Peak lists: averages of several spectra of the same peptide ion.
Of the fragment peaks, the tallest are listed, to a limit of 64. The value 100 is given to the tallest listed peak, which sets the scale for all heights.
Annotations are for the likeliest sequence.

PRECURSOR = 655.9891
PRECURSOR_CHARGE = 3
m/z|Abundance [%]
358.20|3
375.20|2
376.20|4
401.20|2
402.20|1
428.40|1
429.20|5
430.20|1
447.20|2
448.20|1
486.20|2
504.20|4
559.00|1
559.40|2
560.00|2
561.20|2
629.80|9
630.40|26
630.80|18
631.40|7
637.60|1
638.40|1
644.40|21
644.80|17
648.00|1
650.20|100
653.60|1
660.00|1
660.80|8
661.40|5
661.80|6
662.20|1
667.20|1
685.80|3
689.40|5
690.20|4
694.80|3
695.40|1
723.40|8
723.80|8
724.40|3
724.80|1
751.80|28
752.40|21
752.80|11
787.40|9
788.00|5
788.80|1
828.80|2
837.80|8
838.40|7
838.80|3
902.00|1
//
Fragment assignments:
mz,ion
630.40,y10^2
694.80,y11^2 +E
723.40,y12^2 +G
751.80,y13^2 +G
787.40,y14^2 +A
376.20,b3-17
447.20,b4-17
504.20,b5-17
650.20,precursor-18^3
Peptide matches:
  QYTAGGEPPC[+57.0215]YFIHVVK: 90%
Calculated mass: 1964.9455 Da
Cleavages seen: 5 of 16

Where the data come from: Sample species: Danio rerio. The fragmentation method was CID. Fragments were measured at unit resolution, so match them within 0.5 m/z.